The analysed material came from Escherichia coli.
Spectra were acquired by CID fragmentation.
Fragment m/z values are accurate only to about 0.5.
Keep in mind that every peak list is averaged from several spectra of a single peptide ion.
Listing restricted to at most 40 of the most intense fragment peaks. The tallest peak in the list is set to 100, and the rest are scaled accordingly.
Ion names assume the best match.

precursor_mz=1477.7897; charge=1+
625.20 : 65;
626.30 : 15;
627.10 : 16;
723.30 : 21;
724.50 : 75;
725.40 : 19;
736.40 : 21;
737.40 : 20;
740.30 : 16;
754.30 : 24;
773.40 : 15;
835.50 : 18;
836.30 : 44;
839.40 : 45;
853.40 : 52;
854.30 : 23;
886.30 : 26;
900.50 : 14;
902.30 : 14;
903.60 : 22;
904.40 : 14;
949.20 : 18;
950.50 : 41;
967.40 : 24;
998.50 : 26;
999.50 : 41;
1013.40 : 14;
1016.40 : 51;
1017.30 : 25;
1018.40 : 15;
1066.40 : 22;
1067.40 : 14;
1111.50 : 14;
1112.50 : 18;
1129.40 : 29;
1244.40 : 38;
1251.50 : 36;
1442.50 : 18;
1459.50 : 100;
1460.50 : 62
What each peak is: 625.20: y5, 839.40: y7 +DV, 967.40: y8 +Q, 1066.40: y9 +V, 1251.50: y11 +NA, 754.30: b7, 853.40: b8 +V, 1016.40: b9 +Y, 1129.40: b10 +L, 1244.40: b11 +D, 736.40: b7-H2O, 835.50: b8-H2O, 836.30: b8-NH3, 998.50: b9-H2O, 1111.50: b10-H2O, 626.30: y5 isotope, 854.30: b8 isotope, 1017.30: b9 isotope, 1067.40: y9 isotope
Proposed peptide: LINAVQDVYLDSK
Confidence in the match: near certain, 99%
PTMs: none; Calculated mass: 1476.7824 Da; Intensity explained: 49%; Protein match: Fructose-bisphosphate aldolase class 1 (fbaB, P0A991); Order taken from the database: N3-A4, S12-K13